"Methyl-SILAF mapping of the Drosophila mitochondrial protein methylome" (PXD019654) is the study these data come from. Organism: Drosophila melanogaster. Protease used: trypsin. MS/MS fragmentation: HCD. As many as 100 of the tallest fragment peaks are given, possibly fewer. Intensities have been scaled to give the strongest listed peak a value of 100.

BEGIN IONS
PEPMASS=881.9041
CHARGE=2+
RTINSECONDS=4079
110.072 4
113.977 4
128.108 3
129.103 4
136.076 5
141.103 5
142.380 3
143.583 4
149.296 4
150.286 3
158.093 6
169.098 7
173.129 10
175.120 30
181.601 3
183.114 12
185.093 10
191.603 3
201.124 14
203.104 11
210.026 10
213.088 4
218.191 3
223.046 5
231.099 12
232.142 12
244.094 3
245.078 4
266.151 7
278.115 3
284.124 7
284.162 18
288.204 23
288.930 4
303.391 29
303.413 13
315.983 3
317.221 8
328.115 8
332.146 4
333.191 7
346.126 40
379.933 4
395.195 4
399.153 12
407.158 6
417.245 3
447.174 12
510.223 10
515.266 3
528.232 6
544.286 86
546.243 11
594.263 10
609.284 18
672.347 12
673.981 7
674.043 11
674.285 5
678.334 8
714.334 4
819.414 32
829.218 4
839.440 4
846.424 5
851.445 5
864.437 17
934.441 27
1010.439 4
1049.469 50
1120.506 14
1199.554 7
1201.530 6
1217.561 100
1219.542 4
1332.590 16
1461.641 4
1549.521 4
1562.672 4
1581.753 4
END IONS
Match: VTTEDPAN(+0.98)DFQPNTGR
Est. probability: 0.99
Alternatives: none in contention
Mods: deamidation on N8 | Elemental formula: C73H111N21O30 | Calculated monoisotopic mass: 1761.7806 Da | Mass error: +7.4 ppm | Explained intensity: 70% | Backbone bonds with an ion: 13 of 15 | Species: Drosophila melanogaster | Order not fixed by the main ion series: V1-T2, P12-N13
Peaks accounted for:
  141.103 int(PA-CO)
  158.093 y1-NH3
  169.098 int(PA)
  173.129 a2
  175.120 y1
  183.114 b2-H2O
  185.093 int(DP-CO)
  201.124 b2
  203.104 int(TT)
  213.088 int(DP)
  231.099 int(TE)
  232.142 y2
  245.078 int(ED)
  284.124 int(DPA)
  284.162 b3-H2O
  328.115 int(TED-H2O)
  332.146 int(TTE)
  333.191 y3
  346.126 int(TED)
  399.153 int(DPAN(+0.98))
  447.174 int(TTED)
  528.232 b5-H2O
  544.286 y5
  546.243 b5
  609.284 y11++
  672.347 y6
  674.285 int(PAN(+0.98)DFQ)
  714.334 b7
  819.414 y7
  934.441 y8
  1049.469 y9
  1120.506 y10
  1199.554 y11-H2O
  1217.561 y11
  1332.590 y12
  1461.641 y13
  1562.672 y14